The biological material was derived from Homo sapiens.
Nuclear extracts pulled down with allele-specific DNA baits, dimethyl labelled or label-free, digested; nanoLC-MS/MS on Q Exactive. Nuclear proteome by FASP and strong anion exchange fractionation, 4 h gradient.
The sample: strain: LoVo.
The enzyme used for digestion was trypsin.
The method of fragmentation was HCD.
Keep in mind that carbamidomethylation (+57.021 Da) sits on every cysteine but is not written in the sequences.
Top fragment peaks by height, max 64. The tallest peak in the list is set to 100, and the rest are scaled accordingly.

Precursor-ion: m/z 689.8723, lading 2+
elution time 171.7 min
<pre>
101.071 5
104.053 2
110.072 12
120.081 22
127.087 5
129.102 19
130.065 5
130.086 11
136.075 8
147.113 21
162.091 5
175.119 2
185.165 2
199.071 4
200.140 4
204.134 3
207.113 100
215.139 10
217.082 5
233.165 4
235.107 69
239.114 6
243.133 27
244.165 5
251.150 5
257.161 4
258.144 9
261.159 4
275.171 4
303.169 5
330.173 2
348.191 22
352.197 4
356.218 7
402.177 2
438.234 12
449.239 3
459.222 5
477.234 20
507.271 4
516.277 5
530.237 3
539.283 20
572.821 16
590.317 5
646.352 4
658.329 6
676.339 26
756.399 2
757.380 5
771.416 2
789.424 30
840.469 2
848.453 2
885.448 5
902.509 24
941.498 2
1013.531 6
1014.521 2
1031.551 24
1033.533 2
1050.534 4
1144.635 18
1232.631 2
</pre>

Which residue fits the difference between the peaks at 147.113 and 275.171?
The separation is 128.058, consistent with glutamine (Q) at residue mass 128.059.

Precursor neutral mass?
A neutral mass of 1377.730 Da follows from (m/z − 1.00728) × 2.

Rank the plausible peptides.
SFLEILHTYQK (99%)

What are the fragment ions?
147.113 is y1; 275.171 is y2; 438.234 is y3; 539.283 is y4; 676.339 is y5; 789.424 is y6; 902.509 is y7; 1031.551 is y8; 516.277 is y8(2+); 1144.635 is y9; 572.821 is y9(2+); 646.352 is y10(2+); 235.107 is b2; 348.191 is b3; 477.234 is b4; 590.317 is b5; 1232.631 is b10; 129.102 is y1-H2O; 130.086 is y1-NH3; 257.161 is y2-H2O; 258.144 is y2-NH3; 658.329 is y5-H2O; 771.416 is y6-H2O; 1013.531 is y8-H2O; 1014.521 is y8-NH3; 507.271 is y8-H2O(2+); 459.222 is b4-H2O; 207.113 is a2; 449.239 is a4; 215.139 is internal-LE-CO; 233.165 is internal-FL-CO; 239.114 is internal-HT; 243.133 is internal-LE; 251.150 is internal-LH; 261.159 is internal-FL; 352.197 is internal-LHT; 356.218 is internal-LEI; 402.177 is internal-HTY; 530.237 is internal-HTYQ; 101.071 is immonium Q; 110.072 is immonium H; 120.081 is immonium F; 136.075 is immonium Y